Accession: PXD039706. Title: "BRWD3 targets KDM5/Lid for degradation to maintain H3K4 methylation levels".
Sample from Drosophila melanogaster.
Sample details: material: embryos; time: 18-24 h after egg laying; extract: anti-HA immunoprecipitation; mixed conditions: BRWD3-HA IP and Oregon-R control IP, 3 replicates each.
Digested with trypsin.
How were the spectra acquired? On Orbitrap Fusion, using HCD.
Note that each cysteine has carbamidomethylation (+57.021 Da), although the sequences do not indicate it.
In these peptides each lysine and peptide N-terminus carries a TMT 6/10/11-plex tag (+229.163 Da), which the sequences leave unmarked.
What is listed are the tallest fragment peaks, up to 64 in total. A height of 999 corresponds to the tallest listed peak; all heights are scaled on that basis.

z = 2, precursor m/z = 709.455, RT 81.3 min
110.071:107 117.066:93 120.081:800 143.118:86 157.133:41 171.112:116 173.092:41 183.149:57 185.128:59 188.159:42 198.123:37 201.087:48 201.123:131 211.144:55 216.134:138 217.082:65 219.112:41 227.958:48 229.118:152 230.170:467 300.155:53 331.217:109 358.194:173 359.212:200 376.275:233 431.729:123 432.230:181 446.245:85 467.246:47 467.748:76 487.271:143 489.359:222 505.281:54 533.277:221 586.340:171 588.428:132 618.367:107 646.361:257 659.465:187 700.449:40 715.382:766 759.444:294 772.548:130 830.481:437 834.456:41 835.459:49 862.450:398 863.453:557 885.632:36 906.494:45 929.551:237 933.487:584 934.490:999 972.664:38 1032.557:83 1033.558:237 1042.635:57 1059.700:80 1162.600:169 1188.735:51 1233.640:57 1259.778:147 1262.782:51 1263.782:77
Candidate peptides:
* ESSILAVLK (0.99)
Calculated monoisotopic mass: 1416.8958 Da
Intensity explained: 33%
Explained peaks: 376.28 = y1, 489.36 = y2, 588.43 = y3, 659.47 = y4, 772.55 = y5, 885.63 = y6, 972.66 = y7, 1059.70 = y8, 359.21 = b1, 446.25 = b2, 533.28 = b3, 646.36 = b4, 759.44 = b5, 830.48 = b6, 929.55 = b7, 1042.64 = b8, 331.22 = a1, 505.28 = a3, 618.37 = a4, 700.45 = p-H2O++, 230.17 = tag ion